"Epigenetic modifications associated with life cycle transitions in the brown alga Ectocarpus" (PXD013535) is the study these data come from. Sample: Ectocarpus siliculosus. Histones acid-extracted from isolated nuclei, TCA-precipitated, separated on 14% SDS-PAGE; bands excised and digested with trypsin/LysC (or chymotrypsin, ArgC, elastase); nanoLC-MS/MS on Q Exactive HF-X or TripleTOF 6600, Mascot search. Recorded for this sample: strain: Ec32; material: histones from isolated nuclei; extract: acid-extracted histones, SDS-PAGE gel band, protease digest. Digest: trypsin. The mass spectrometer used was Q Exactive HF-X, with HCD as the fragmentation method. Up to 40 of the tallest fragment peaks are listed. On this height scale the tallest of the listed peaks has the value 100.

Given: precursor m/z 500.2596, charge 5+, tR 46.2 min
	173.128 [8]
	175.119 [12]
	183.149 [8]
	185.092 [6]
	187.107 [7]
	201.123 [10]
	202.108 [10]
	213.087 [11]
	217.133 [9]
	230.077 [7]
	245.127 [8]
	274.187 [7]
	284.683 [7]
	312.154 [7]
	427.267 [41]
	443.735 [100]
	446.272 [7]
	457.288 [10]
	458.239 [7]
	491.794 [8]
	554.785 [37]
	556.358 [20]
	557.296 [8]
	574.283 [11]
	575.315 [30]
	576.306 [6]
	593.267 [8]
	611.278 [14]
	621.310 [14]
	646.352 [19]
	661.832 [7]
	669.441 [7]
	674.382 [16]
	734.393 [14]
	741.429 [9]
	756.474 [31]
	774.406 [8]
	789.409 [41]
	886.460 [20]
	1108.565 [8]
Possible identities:
#1 GAHAINGLVNDIDVPADKDSGKYK (prob. 60%)
Assignments:
| m/z | ion |
|---|---|
| 1108.57 | y10 |
| 554.79 | y10^2+ |
| 661.83 | y12^2+ |
| 621.31 | b7 |
| 734.39 | b8 |
Apparently also in the isolation window: LPDVETAVR, charge 2, m/z 500.28; its peaks: y1 175.12, y2 274.19, y4 446.27, y5 575.32, y6 674.38, y7 789.41, y8 886.46